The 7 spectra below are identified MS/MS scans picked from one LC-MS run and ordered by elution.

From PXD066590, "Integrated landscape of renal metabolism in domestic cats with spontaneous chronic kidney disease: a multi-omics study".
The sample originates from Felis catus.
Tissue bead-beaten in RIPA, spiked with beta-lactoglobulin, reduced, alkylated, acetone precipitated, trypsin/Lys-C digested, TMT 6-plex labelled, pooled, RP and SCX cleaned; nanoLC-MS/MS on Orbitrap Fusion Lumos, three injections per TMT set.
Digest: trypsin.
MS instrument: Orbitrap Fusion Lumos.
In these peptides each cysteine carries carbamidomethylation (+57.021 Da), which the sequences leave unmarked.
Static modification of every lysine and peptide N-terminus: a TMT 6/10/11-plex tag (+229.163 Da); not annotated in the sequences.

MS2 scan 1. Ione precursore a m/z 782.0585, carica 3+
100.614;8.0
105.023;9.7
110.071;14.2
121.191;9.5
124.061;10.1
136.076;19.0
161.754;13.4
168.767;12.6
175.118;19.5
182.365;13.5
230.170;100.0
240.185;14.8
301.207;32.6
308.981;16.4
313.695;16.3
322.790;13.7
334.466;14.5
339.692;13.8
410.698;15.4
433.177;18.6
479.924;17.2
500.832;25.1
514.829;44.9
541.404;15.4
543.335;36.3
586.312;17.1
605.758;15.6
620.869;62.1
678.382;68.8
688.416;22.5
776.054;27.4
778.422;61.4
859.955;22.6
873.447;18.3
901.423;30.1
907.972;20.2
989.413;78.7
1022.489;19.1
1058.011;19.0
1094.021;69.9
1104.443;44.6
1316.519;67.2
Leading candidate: ALEQKPDDAEYYCQR (prob. 0.99)
Assignments: 230.170 intact tag | 989.413 y7+ | 678.382 b8++ | 1316.519 y10+ | 620.869 b7++ | 778.422 b10++ | 514.829 b5++ | 1104.443 y8+ | 543.335 b3+ | 301.207 b1+ | 901.423 y12++ | 776.054 precursor-H2O+++ | 859.955 b11++ | 175.118 y1+ | 1022.489 y14++ | 136.076 imm(Y)

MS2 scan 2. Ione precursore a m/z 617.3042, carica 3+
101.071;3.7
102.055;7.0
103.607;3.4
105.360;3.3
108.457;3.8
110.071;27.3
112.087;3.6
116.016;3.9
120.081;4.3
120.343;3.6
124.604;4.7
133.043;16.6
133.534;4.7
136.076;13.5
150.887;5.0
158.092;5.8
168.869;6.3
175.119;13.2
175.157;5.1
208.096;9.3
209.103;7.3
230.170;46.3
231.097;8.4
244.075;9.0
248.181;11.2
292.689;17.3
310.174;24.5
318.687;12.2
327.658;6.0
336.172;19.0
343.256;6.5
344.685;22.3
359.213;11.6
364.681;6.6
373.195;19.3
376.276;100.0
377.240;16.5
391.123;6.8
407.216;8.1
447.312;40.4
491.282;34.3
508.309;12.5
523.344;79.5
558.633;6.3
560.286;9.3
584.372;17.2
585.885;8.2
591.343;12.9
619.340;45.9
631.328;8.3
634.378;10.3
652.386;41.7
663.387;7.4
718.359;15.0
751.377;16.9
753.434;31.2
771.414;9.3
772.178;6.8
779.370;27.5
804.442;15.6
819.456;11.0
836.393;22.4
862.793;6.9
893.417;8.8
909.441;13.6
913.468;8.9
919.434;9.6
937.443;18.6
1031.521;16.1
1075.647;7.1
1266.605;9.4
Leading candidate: FNQCGTCTEFK (prob. 0.99)
Assignments: 376.276 y1+ | 523.344 y2+ | 230.170 intact tag | 619.340 b3+ | 652.386 y3+ | 491.282 b2+ | 753.434 y4+ | 779.370 b4+ | 836.393 b5+ | 937.443 b6+ | 751.377 a4+ | 133.043 imm(C(cam)) | 377.240 b1+ | 909.441 a6+ | 591.343 a3+ | 634.378 y3-H2O+ | 919.434 b6-H2O+ | 913.468 y5+ | 231.097 int. TE | 102.055 imm(E) | 120.081 imm(F) | 101.071 imm(Q)

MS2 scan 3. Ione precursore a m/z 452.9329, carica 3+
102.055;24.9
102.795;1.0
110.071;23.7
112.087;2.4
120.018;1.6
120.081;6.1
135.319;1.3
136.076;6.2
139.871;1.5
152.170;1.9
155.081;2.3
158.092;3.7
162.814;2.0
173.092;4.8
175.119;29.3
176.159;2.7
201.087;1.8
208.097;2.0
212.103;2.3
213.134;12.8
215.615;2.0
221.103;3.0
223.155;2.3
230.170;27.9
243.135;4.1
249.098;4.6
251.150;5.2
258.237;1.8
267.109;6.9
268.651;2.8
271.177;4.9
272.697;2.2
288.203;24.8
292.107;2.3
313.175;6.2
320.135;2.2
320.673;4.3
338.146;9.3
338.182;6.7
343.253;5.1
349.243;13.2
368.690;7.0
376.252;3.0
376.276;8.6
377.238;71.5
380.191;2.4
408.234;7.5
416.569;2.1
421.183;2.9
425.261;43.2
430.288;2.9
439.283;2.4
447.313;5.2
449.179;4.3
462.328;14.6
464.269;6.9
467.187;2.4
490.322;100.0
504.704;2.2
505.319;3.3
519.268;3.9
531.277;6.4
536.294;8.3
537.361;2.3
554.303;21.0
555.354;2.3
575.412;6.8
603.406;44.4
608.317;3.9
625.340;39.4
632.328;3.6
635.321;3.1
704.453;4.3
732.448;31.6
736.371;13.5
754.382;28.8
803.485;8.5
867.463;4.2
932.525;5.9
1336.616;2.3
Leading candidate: FLLEAEHLR (prob. 0.99)
Assignments: 490.322 b2+ | 377.238 b1+ | 603.406 b3+ | 425.261 y3+ | 625.340 y5+ | 732.448 b4+ | 175.119 y1+ | 754.382 y6+ | 230.170 intact tag | 102.055 imm(E) | 288.203 y2+ | 110.071 imm(H) | 554.303 y4+ | 462.328 a2+ | 736.371 y6-H2O+ | 349.243 a1+ | 213.134 y3++ | 338.146 int. AEH | 803.485 b5+ | 536.294 y4-H2O+ | 408.234 y3-NH3+ | 368.690 y6-H2O++ | 267.109 int. EH | 575.412 a3+ | 313.175 y5++ | 120.081 imm(F) | 932.525 b6+ | 251.150 int. HL | 271.177 y2-NH3+ | 173.092 int. EA-CO | 249.098 int. EH-H2O | 704.453 a4+ | 867.463 y7+ | 243.135 int. LE | 608.317 y5-NH3+ | 158.092 y1-NH3+ | 268.651 y4-H2O++ | 112.087 imm(R-NH3) | 380.191 int. EHL | 467.187 int. EAEH | 223.155 int. HL-CO | 320.135 int. AEH-H2O | 201.087 int. EA

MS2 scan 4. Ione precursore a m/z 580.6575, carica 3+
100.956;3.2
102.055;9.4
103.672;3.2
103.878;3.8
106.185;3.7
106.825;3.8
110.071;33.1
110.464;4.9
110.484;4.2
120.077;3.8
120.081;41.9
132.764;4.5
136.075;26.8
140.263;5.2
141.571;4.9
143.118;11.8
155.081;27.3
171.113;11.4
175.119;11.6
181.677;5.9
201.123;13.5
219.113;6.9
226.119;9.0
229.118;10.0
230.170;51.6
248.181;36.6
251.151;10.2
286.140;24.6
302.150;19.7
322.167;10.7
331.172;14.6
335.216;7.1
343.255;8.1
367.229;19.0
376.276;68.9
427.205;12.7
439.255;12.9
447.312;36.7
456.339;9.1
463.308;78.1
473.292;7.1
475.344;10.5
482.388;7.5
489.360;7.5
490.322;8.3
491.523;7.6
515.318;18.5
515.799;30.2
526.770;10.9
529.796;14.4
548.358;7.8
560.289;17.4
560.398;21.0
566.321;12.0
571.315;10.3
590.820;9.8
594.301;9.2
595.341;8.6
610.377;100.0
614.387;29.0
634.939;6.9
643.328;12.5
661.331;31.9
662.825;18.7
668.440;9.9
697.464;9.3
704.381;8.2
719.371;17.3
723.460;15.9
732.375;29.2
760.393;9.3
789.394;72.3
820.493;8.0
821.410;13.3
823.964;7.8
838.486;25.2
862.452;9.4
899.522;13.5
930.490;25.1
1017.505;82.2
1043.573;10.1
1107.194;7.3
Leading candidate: ESNTAGIDIFSK (prob. 0.99)
Assignments: 610.377 y3+ | 1017.505 b8+ | 463.308 y2+ | 789.394 b6+ | 376.276 y1+ | 230.170 intact tag | 120.081 imm(F) | 661.331 b4+ | 732.375 b5+ | 838.486 y5+ | 286.140 int. GID | 560.289 b3+ | 723.460 y4+ | 643.328 b4-H2O+ | 102.055 imm(E) | 704.381 a5+

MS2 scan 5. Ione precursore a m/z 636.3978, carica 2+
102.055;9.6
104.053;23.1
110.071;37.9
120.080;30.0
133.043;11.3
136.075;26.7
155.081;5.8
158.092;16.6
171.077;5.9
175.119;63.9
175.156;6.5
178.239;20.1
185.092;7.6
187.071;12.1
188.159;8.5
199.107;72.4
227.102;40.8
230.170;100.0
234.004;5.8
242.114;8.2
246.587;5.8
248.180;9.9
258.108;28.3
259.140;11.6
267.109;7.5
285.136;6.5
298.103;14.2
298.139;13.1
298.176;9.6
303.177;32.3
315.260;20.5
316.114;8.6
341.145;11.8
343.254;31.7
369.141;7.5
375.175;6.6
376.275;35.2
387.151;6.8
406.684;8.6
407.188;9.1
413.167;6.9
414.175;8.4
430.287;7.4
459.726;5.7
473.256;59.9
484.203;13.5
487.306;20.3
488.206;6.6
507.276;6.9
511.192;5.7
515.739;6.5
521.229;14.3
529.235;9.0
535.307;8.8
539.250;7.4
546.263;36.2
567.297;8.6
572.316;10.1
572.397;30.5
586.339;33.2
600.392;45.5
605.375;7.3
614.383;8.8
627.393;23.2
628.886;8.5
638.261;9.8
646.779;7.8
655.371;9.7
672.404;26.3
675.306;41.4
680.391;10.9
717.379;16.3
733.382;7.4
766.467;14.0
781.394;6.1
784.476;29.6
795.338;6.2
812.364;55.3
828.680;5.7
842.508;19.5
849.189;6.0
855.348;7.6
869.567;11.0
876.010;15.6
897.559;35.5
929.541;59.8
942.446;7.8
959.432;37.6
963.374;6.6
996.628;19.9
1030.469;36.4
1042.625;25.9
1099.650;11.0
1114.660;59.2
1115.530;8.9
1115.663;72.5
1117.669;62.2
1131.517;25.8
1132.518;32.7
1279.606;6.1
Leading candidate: LSGLPSLVTR (prob. 0.99)
Assignments: 230.170 intact tag | 175.119 y1+ | 929.541 y9+ | 600.392 b4+ | 897.559 b7+ | 343.254 b1+ | 572.397 a4+ | 784.476 b6+ | 672.404 y6+ | 627.393 precursor-H2O++ | 315.260 a1+ | 487.306 b3+ | 996.628 b8+ | 842.508 y8+ | 158.092 y1-NH3+ | 766.467 b6-H2O+ | 259.140 y2-NH3+ | 869.567 a7+ | 655.371 y6-NH3+ | 298.176 int. LPS | 430.287 b2+

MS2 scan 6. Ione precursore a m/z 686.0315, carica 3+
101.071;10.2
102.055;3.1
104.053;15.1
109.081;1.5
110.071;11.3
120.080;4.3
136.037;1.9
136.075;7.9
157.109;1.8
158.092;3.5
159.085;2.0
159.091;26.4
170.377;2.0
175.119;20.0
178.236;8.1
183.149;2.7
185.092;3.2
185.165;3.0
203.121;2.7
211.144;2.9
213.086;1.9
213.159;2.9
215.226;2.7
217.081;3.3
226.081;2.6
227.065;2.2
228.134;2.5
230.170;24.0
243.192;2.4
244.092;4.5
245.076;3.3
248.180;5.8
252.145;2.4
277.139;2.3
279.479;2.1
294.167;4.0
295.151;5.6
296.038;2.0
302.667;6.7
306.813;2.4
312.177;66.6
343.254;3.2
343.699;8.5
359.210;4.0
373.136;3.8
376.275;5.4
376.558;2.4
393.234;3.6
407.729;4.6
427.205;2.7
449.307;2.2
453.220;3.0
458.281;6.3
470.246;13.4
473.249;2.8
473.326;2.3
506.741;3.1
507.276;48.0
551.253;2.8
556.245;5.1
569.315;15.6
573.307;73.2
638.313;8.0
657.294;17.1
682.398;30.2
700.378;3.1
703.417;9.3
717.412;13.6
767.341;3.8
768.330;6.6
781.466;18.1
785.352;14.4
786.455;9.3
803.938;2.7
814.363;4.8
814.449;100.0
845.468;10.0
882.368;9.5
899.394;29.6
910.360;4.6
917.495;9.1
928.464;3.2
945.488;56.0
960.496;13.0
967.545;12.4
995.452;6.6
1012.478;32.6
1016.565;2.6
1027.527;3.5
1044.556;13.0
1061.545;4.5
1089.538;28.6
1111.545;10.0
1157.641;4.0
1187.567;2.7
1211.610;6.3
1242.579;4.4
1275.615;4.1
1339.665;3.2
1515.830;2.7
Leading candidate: YNPLQDEWVLVSAHR (prob. 0.99)
Assignments: 312.177 y2+ | 507.276 b2+ | 682.398 y6+ | 1089.538 b7+ | 159.091 imm(W) | 230.170 intact tag | 175.119 y1+ | 781.466 y7+ | 569.315 y5+ | 717.412 b4+ | 470.246 y4+ | 960.496 b6+ | 967.545 y8+ | 110.071 imm(H) | 101.071 imm(Q) | 845.468 b5+ | 136.075 imm(Y) | 1211.610 y10+ | 295.151 y2-NH3+ | 1061.545 a7+ | 1275.615 b8+ | 294.167 y2-H2O+ | 373.136 int. QDE | 393.234 b1+ | 158.092 y1-NH3+ | 1339.665 y11+ | 700.378 b4-NH3+ | 102.055 imm(E) | 453.220 y4-NH3+ | 157.109 y1-H2O+
Probably co-isolated: IDDLQMVLNQTEDHR (3+), giving 427.205 y3+ | 458.281 b2+ | 556.245 y4+ | 573.307 b3+ | 657.294 y5+ | 785.352 y6+ | 814.449 b5+ | 899.394 y7+ | 945.488 b6+ | 1012.478 y8+ | 1044.556 b7+ | 1111.545 y9+ | 1157.641 b8+ | 1242.579 y10+

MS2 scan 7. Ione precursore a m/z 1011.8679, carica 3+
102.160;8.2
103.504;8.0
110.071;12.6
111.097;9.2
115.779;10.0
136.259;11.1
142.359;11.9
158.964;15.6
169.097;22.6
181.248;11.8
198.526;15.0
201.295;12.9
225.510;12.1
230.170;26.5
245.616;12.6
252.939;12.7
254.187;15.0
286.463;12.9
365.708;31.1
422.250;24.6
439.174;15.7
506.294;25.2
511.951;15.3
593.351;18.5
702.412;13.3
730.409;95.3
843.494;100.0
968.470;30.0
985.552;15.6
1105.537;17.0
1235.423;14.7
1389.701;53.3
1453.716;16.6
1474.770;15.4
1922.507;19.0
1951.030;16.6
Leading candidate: LYSHIPALLNTQPM[+15.9949]LQLEYTATDR (prob. 0.90)
Assignments: 843.494 b5+ | 730.409 b4+ | 1389.701 y12-CH4SO+ | 365.708 b4++ | 968.470 y8+ | 230.170 intact tag | 506.294 b7++ | 422.250 b5++ | 169.097 int. PA | 593.351 b3+ | 702.412 a4+ | 110.071 imm(H)